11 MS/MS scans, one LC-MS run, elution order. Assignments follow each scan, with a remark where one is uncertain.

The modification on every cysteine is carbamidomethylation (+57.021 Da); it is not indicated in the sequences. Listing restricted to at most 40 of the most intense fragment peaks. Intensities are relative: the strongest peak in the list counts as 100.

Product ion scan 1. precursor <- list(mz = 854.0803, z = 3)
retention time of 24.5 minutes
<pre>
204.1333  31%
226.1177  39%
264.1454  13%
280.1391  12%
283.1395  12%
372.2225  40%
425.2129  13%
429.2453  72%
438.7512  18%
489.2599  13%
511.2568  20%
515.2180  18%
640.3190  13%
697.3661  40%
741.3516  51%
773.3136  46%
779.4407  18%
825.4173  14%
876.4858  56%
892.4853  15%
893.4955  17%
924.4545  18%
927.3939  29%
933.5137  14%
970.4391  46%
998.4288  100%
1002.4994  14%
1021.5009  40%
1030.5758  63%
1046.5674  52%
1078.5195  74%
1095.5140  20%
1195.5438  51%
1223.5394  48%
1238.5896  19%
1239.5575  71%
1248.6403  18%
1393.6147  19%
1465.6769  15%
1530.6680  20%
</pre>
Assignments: y2 +GK at 204.1333 | y4 +PA at 372.2225 | y5 +G at 429.2453 | y9 at 779.4407 | y10 +P at 876.4858 | y10^2+ at 438.7512 | y11 +G at 933.5137 | y12 +P at 1030.5758 | b5 at 515.2180 | b8 +NGS at 773.3136 | b10 +PG at 927.3939 | b11 +A at 998.4288 | b14 +PGA at 1223.5394 | b16 +P(ox)G at 1393.6147 | b17 +H at 1530.6680 | a11 at 970.4391 | a14 at 1195.5438 | int PGA at 226.1177 | int GAPG at 283.1395
Candidate peptides:
  GDRGENGSPGAPGAP(ox)GHPGPPGPVGPAGK, very weak, 35%

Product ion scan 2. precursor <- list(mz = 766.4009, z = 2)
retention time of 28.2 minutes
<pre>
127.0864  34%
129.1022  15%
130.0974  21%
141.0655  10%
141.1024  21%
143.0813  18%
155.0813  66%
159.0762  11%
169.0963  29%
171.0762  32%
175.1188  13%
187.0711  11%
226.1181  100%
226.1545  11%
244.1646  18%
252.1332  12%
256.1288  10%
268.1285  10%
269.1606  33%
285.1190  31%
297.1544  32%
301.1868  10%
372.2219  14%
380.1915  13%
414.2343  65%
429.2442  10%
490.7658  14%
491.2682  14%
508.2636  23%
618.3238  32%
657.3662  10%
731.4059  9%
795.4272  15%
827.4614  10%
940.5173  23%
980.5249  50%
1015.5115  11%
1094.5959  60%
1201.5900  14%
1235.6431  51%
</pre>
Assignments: y1 +R at 175.1188 | y10 at 980.5249 | y10^2+ at 490.7658 | y13 +PGT at 1235.6431 | y13^2+ at 618.3238 | b2 +PA at 169.0963 | b3 +G at 226.1181 | b4 +A at 297.1544 | a2 at 141.1024 | a4 at 269.1606 | int PGP at 252.1332 | int PGT at 256.1288 | int PGPQ at 380.1915 | y10^2+ isotope at 491.2682
Candidate peptides:
  PAGAPGTPGPQGIAGQR, moderate, 80%

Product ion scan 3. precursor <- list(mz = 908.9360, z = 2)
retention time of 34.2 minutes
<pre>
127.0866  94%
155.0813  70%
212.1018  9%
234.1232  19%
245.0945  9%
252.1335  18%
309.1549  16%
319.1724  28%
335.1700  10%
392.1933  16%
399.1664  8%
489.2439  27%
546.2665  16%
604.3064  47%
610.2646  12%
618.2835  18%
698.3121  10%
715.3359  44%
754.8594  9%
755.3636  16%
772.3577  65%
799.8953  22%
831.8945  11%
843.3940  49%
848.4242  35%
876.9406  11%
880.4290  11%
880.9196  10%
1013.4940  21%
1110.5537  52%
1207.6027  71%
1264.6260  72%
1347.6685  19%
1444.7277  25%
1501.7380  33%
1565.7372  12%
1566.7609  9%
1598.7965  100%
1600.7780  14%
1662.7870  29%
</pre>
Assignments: y3 +SGR at 319.1724 | y6 +P(ox)GE at 618.2835 | y7 +P at 715.3359 | y8 +G at 772.3577 | y9 +A at 843.3940 | y11 +GL at 1013.4940 | y12 +P at 1110.5537 | y13 +P at 1207.6027 | y13^2+ at 604.3064 | y14 +G at 1264.6260 | y16^2+ +PM(ox) at 754.8594 | y17 +G at 1565.7372 | y18 +P at 1662.7870 | y18^2+ at 831.8945 | y19^2+ +P at 880.4290 | b2 +GP at 155.0813 | b3 +P at 252.1335 | b4 +G at 309.1549 | b7 +PM(ox)G at 610.2646 | y7-NH3 at 698.3121 | y15-CH4SO at 1347.6685 | y17-CH4SO at 1501.7380 | y18-CH4SO at 1598.7965 | y18-CH4SO^2+ at 799.8953 | y19-CH4SO^2+ at 848.4242 | b3-H2O at 234.1232 | b6-CH4SO at 489.2439 | b7-CH4SO at 546.2665 | a2 at 127.0866 | p-CH4SO^2+ at 876.9406 | int PM(ox) at 245.0945 | int PGPM(ox) at 399.1664 | y16^2+ isotope at 755.3636
Candidate peptides:
  GPPGPM(ox)GPPGLAGPP(ox)GESGR, weak, 45%
  GPPGP(ox)MGPPGLAGPP(ox)GESGR, very weak, 30%

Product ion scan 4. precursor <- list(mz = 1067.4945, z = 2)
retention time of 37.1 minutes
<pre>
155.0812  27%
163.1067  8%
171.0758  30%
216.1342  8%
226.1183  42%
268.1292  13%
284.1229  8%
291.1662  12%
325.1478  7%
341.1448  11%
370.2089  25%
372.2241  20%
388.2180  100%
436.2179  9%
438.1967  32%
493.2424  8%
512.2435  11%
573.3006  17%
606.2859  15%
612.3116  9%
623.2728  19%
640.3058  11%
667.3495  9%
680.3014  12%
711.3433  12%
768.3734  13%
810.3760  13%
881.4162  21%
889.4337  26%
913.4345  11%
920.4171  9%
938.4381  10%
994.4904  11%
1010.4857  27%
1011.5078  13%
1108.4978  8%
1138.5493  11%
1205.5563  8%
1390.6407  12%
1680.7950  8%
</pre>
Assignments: nothing assigned
Candidate peptides: none found

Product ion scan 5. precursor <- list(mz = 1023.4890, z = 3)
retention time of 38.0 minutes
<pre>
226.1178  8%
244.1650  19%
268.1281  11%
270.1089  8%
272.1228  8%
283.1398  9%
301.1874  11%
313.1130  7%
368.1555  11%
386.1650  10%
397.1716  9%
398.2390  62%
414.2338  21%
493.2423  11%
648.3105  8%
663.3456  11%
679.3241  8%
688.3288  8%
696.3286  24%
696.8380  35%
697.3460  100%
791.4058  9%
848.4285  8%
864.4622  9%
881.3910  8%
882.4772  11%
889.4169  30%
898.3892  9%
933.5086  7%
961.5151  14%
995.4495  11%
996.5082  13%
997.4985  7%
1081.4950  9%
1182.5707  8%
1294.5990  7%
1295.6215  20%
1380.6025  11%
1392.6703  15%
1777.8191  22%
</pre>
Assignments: y2 +PK at 244.1650 | y3 +G at 301.1874 | y4 +P at 398.2390 | y7 +P(ox)GE at 697.3460 | y10 +NGK at 996.5082 | y12 +GE at 1182.5707 | y13 +P(ox) at 1295.6215 | y13^2+ at 648.3105 | y14 +P at 1392.6703 | y14^2+ at 696.8380 | y19 at 1777.8191 | y19^2+ at 889.4169 | y9-H2O at 864.4622 | y14-NH3^2+ at 688.3288 | b4-H2O at 313.1130 | int PQ at 226.1178 | int GPP(ox) at 268.1281 | int P(ox)GT at 272.1228 | int GPQ at 283.1398 | int P(ox)GTGG at 386.1650 | int PP(ox)GE at 397.1716 | int PP(ox)GPQ at 493.2423
Candidate peptides:
  GDTGPP(ox)GPQGLQGLP(ox)GTGGPP(ox)GENGKP(ox)GEPGPK, very weak, 25%
  GDTGPP(ox)GPQGLQGLP(ox)GTGGPP(ox)GENGKPGEP(ox)GPK, very weak, 5%

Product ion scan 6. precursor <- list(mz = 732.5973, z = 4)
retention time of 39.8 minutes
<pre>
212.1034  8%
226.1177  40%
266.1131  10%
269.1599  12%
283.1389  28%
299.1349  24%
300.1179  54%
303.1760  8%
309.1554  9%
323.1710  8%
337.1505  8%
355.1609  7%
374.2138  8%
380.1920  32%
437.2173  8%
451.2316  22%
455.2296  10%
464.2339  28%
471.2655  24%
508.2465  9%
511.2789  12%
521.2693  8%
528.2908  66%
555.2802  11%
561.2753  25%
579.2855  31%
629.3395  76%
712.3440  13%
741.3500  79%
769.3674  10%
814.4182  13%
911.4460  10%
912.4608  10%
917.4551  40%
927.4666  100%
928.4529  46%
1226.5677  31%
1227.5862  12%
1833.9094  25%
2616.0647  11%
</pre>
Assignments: y3 +GAR at 303.1760 | y4 +A at 374.2138 | y5 +P at 471.2655 | y6 +G at 528.2908 | y7 +T at 629.3395 | y9 +GQ at 814.4182 | y10 +P(ox) at 927.4666 | y10^2+ at 464.2339 | y13 +P(ox)GE at 1226.5677 | b4 at 309.1554 | b5 +A at 380.1920 | b6 +A at 451.2316 | b7 +G at 508.2465 | b8 +A at 579.2855 | y10-H2O^2+ at 455.2296 | b8-H2O at 561.2753 | int PQ at 226.1177 | int GPQ at 283.1389 | int P(ox)GQ at 299.1349 | int GEP(ox) at 300.1179 | int PPGA at 323.1710 | int PAGE at 355.1609
Candidate peptides:
  GPPGAAGAPGPQGFQGPAGEP(ox)GEP(ox)GQTGPAGAR, very weak, 35%

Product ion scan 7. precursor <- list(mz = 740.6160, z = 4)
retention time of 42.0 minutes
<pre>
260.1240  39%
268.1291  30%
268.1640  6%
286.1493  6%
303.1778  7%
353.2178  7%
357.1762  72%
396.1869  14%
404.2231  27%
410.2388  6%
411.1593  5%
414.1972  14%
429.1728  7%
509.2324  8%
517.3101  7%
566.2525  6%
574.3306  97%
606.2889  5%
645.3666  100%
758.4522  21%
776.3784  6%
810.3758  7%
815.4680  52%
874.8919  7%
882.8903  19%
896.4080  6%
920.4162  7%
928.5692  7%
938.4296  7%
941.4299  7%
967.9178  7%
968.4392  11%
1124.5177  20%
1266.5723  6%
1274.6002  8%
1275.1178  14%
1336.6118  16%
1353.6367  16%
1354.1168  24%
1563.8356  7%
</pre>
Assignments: y3 +GAR at 303.1778 | y4 +T at 404.2231 | y5 +I at 517.3101 | y6 +G at 574.3306 | y7 +A at 645.3666 | y8 +I at 758.4522 | y9 +G at 815.4680 | y10 +L at 928.5692 | b5 at 429.1728 | b20^2+ at 882.8903 | b22^2+ +P(ox)G at 967.9178 | y3-NH3 at 286.1493 | b5-H2O at 411.1593 | int GPP(ox) at 268.1291 | int GPL at 268.1640 | int QGPP(ox) at 396.1869 | int PP(ox)GAP(ox)G at 509.2324
Candidate peptides:
  GDAGQP(ox)GEKGSP(ox)GAQGPP(ox)GAP(ox)GPLGIAGITGAR, very weak, 30%

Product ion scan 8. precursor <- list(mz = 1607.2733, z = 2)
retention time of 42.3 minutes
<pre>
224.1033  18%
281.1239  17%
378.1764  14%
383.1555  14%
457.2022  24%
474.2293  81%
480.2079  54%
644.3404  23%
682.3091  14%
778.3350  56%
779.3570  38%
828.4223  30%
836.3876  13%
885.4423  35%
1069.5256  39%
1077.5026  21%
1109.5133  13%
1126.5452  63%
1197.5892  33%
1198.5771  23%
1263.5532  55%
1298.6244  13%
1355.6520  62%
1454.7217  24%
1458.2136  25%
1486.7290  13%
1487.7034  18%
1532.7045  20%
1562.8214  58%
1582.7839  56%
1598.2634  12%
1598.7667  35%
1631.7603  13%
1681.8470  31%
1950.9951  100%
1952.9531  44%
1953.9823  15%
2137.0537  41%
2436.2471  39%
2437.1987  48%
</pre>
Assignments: y4 at 474.2293 | y6 +GL at 644.3404 | y8 +PS at 828.4223 | y9 +G at 885.4423 | y11 +PS at 1069.5256 | y12 +G at 1126.5452 | y13 +A at 1197.5892 | y14 +T at 1298.6244 | y15 +G at 1355.6520 | y16 +V at 1454.7217 | y18 +GA at 1582.7839 | y19 +V at 1681.8470 | y22 +P(ox)GV at 1950.9951 | y24 +GE at 2137.0537 | y27 +GNK at 2436.2471 | y32^2+ at 1458.2136 | y33^2+ +G at 1486.7290 | b9 at 778.3350 | b12 +GNK at 1077.5026 | b14 +GE at 1263.5532 | b17 +P(ox)GV at 1532.7045 | b18 +V at 1631.7603 | y4-NH3 at 457.2022 | y12-NH3 at 1109.5133 | b3-H2O at 224.1033 | b4-H2O at 281.1239 | b5-H2O at 378.1764 | b19-NH3^2+ at 836.3876 | p-H2O^2+ at 1598.2634 | p-NH3^2+ at 1598.7667 | int P(ox)GPD at 383.1555 | int PP(ox)GPD at 480.2079
Candidate peptides:
  GPSGPP(ox)GPDGNKGEP(ox)GVVGAVGTAGPSGPSGLP(ox)GER, very weak, 35%

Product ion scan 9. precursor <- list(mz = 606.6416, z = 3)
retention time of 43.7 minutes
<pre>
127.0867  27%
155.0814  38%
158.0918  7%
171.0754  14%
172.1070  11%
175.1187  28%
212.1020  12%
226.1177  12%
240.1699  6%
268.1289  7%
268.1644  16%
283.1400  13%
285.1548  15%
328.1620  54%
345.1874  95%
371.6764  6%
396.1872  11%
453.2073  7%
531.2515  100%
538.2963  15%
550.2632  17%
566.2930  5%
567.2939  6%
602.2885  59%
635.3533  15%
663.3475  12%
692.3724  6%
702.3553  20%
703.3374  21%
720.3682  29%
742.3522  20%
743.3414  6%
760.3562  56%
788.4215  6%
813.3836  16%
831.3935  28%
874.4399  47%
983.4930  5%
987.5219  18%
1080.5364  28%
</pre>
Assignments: y1 +R at 175.1187 | y3 +P(ox)G at 345.1874 | y5 +GE at 531.2515 | y6 +A at 602.2885 | y7 +T at 703.3374 | y8 +G at 760.3562 | y9 +A at 831.3935 | b2 +GP at 155.0814 | b3 +P(ox) at 268.1289 | b6 +GPQ at 550.2632 | b8 +GL at 720.3682 | b10 +PG at 874.4399 | b11 +L at 987.5219 | y1-NH3 at 158.0918 | y3-NH3 at 328.1620 | y8-H2O at 742.3522 | y8-H2O^2+ at 371.6764 | y9-H2O at 813.3836 | y11-H2O at 983.4930 | y12-H2O at 1080.5364 | b8-H2O at 702.3553 | a2 at 127.0867 | a8 at 692.3724 | int P(ox)G at 171.0754 | int PQ at 226.1177 | int GLP at 268.1644 | int GPQ at 283.1400 | int P(ox)GPQ at 396.1872 | int P(ox)GPQG at 453.2073 | int P(ox)GPQGL at 566.2930
Candidate peptides:
  GPP(ox)GPQGLPGLAGTAGEP(ox)GR, moderate, 65%
  GP(ox)PGPQGLPGLAGTAGEP(ox)GR, very weak, 5%

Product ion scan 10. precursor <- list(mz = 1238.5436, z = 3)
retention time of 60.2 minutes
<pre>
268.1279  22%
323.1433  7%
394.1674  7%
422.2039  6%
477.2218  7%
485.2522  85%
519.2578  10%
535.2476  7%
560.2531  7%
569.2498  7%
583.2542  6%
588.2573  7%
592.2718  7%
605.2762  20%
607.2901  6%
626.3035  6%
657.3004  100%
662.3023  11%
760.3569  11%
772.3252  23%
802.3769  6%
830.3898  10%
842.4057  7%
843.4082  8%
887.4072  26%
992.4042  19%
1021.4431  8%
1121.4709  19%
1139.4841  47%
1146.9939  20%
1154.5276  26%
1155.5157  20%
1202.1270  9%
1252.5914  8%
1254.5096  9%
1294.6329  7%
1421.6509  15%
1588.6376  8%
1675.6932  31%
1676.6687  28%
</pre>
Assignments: y3 +FYR at 485.2522 | y5 +GD at 657.3004 | y6 +D at 772.3252 | y8 +GY at 992.4042 | y9 +F at 1139.4841 | y10 +D at 1254.5096 | y14 at 1588.6376 | y15 +S at 1675.6932 | y19^2+ at 1021.4431 | y22^2+ +PPG at 1146.9939 | b5 at 477.2218 | b6 +Q at 605.2762 | b7 +G at 662.3023 | b9 +PA at 830.3898 | b10 +G at 887.4072 | b13 +PP(ox)G at 1154.5276 | b14^2+ +P at 626.3035 | b16 +P(ox)G at 1421.6509 | y4-NH3 at 583.2542 | y9-H2O at 1121.4709 | b6-NH3 at 588.2573 | b7-NH3^2+ at 323.1433 | b13-NH3^2+ at 569.2498 | int GPP(ox) at 268.1279 | int P(ox)GPPG at 422.2039 | int PP(ox)GPPG at 519.2578
Candidate peptides:
  GPQGHQGPAGPP(ox)GPP(ox)GPPGP(ox)PGVSGGGYDFGYDGDFYR, very weak, 15%
  GPQGHQGPAGP(ox)PGPP(ox)GPPGPP(ox)GVSGGGYDFGYDGDFYR, very weak, 15%
  GPQGHQGPAGP(ox)PGPP(ox)GPP(ox)GPPGVSGGGYDFGYDGDFYR, very weak, 5%

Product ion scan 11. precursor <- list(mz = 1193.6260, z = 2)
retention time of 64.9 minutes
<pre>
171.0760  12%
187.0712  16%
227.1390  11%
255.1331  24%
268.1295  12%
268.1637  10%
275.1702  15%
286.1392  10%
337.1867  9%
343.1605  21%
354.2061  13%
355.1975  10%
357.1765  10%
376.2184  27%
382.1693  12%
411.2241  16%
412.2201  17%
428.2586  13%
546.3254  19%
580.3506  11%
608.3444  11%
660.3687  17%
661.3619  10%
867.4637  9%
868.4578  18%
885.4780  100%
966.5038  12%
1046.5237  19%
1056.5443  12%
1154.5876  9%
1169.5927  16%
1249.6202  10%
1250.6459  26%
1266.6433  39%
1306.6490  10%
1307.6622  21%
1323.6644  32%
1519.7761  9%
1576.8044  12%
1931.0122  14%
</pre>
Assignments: y3 +GAK at 275.1702 | y4 +T at 376.2184 | y6 +GL at 546.3254 | y7 +N at 660.3687 | y10 +PGA at 885.4780 | y12 +GN at 1056.5443 | y13 +P(ox) at 1169.5927 | y14 +P at 1266.6433 | y15 +G at 1323.6644 | y17 +PV at 1519.7761 | y18 +G at 1576.8044 | y22 at 1931.0122 | b2 +GE at 187.0712 | b3 +V at 286.1392 | b4 +G at 343.1605 | b10 at 867.4637 | y10-NH3 at 868.4578 | y14-NH3 at 1249.6202 | y15-NH3 at 1306.6490 | b3-H2O at 268.1295 | int P(ox)G at 171.0760 | int GLP at 268.1637 | int PGLS at 355.1975 | int PP(ox)GN at 382.1693 | int PGLSG at 412.2201
Candidate peptides:
  GEVGLPGLSGPVGPP(ox)GNPGANGLTGAK, moderate, 75%

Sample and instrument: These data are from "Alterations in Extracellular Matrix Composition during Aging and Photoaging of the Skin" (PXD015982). The analysed material came from Homo sapiens. The study examines how intrinsic aging and photoaging change the proteomic composition of the human dermal extracellular matrix. Skin from six donors in two groups (likely young and aged) was sampled at the hip, the inner arm (sun-protected) and the forearm (sun-exposed). Each sample was split into sequential cellular, soluble ECM and insoluble ECM fractions, which were analysed separately. Cryo-milled skin was extracted step-wise into a cellular fraction (NaCl/CHAPS), a soluble ECM fraction (chaotrope) and an insoluble ECM fraction (CNBr digest). Each fraction was digested by FASP with trypsin and analysed by nanoLC C18 120-min gradient on an LTQ Orbitrap Velos with top-20 CID. Experimental condition: material: skin, forearm (sun-exposed); extract: insoluble ECM fraction (CNBr digest). The digest was prepared with trypsin. The measurements were made on LTQ Orbitrap Velos.